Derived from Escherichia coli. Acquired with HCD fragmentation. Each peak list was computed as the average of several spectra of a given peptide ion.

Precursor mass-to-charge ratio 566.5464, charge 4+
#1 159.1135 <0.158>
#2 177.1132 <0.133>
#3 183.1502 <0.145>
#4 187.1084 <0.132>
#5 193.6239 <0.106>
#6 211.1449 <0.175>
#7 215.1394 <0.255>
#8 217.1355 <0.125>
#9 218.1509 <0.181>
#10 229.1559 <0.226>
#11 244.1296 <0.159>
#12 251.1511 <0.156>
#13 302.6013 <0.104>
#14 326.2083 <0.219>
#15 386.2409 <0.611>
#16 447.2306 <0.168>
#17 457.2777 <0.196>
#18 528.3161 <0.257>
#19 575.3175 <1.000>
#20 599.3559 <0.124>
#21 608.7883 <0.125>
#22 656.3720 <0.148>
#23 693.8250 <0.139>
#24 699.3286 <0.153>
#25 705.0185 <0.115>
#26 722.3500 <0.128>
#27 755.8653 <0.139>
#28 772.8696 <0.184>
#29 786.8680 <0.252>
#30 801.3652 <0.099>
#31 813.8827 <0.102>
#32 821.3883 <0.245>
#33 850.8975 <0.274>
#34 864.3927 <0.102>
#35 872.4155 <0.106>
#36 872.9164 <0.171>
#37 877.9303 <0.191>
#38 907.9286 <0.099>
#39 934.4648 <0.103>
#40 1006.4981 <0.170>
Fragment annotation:
m/z 218.1509: y2 +AK
m/z 386.2409: y4 +PA
m/z 193.6239: y4²⁺
m/z 457.2777: y5 +A
m/z 528.3161: y6 +A
m/z 599.3559: y7 +A
m/z 656.3720: y8 +G
m/z 187.1084: b2 +VS
m/z 159.1135: a2
m/z 447.2306: internal-FEVA
Leading candidate: VSTGSLIM[Oxidation]VFEVAGEAGAAAPAAK (probable)
Modified residues: oxidation on M8 | Theoretical neutral mass: 2262.1566 Da | Intensity explained: 27% | Bonds covered: 7 of 23 | Source protein: Dihydrolipoyllysine-residue acetyltransferase component of pyruvate dehydrogenase complex (aceF, P06959) | Position in protein: 168-191 | Species: Escherichia coli | Order not shown by the fragments: V1-S2, T3-A16, P21-A22, A23-K24